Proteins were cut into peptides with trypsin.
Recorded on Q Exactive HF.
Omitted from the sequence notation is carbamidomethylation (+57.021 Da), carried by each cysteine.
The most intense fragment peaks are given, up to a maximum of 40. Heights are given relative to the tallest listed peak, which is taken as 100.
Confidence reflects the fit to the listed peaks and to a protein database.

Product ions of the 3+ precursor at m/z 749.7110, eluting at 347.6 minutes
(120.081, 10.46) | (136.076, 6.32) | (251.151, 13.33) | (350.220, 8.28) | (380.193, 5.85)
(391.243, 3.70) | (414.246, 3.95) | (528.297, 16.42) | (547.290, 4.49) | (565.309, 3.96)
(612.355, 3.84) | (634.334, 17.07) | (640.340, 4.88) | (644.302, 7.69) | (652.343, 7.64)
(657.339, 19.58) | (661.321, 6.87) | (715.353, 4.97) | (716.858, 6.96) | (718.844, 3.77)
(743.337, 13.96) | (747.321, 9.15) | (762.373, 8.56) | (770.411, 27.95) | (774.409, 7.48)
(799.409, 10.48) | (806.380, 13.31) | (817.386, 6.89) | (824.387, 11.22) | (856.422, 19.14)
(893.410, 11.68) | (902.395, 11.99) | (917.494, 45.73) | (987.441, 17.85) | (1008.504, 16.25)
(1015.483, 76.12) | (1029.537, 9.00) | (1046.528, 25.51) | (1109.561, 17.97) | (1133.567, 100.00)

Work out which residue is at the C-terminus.
Lysine, K.

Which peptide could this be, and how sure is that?
IHVNTSFTDVSEFLEHLMK
Reliability: 0.99
Alternative assignments: nothing close

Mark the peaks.
- 1133.567: y9+
- 1015.483: b9+
- 917.494: y7+
- 1046.528: y8+
- 657.339: y5+
- 634.334: b6-H2O+
- 528.297: y4+
- 251.151: b2+
- 799.409: b7+
- 120.081: F immonium
- 350.220: b3+
- 652.343: b6+
- 380.193: int LEH
- 565.309: b5+
- 391.243: y3+

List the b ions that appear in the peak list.
b2, b3, b5, b6, b7 and b9.

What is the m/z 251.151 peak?
The identity of the m/z 251.151 peak is b2+: the first 2 residues (IH), charge 1+.